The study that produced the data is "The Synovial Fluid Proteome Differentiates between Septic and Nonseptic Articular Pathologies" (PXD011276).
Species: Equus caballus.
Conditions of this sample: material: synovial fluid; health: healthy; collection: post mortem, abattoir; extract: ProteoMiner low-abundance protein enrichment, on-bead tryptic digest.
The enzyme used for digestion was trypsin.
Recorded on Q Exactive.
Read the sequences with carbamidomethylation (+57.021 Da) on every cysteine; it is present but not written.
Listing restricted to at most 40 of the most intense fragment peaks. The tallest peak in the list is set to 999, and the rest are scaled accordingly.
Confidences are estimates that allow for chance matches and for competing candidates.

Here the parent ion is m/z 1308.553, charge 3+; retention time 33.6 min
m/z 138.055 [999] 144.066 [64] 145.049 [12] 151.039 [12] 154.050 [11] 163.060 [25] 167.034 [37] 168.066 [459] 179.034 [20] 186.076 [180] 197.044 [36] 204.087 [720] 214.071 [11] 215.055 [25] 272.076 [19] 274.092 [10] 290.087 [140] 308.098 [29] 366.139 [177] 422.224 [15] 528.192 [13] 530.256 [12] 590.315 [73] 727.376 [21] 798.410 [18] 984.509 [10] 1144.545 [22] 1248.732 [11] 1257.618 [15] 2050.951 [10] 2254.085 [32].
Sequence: no confident match